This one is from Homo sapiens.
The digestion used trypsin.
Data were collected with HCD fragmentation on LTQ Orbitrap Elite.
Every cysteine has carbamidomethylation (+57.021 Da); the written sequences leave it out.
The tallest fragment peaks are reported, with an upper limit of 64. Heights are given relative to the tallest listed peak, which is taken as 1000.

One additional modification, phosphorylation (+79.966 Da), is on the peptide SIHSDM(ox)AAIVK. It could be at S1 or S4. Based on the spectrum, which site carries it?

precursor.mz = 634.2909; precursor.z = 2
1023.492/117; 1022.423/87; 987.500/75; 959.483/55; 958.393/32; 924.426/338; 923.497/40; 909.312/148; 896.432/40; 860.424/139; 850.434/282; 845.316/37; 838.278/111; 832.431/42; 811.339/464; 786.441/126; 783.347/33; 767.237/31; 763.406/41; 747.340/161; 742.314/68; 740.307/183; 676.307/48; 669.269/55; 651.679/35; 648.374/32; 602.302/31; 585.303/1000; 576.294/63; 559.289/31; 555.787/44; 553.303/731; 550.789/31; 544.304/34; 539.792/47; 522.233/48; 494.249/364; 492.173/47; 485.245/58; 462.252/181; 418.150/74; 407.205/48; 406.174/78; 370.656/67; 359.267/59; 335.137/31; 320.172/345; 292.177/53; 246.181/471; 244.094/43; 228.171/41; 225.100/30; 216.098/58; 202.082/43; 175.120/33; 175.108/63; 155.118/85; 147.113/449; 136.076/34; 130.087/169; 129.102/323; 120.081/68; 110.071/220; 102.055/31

Judged by y9++ at 494.249, y8+ at 850.434 and y9+ at 987.500, the fit is to S1 and not to S4. Position of the modification: S1. Written out: S(ph)IHSDM(ox)AAIVK.

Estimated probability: 99%
Ion assignments: 110.07 H immonium, 129.10 y1-H2O+, 130.09 y1-NH3+, 147.11 y1+, 225.10 HS internal, 228.17 y2-H2O+, 246.18 y2+, 320.17 b3-H3PO4+, 335.14 b6-H3PO4++, 359.27 y3+, 370.66 b7-H3PO4++, 406.17 b8-H3PO4++, 407.21 b4-H3PO4+, 418.15 b3+, 462.25 y9-CH4SO++, 485.25 y9-H2O++, 494.25 y9++, 522.23 b5-H3PO4+, 550.79 y10++, 585.30 p-H3PO4++, 648.37 y6+, 669.27 b6-H3PO4+, 740.31 b7-H3PO4+, 763.41 y7+, 767.24 b6+, 786.44 y8-CH4SO+, 811.34 b8-H3PO4+, 832.43 y8-H2O+, 838.28 b7+, 845.32 b8-CH4SO+, 850.43 y8+, 909.31 b8+, 923.50 y9-CH4SO+, 924.43 b9-H3PO4+, 987.50 y9+, 1023.49 b10-H3PO4+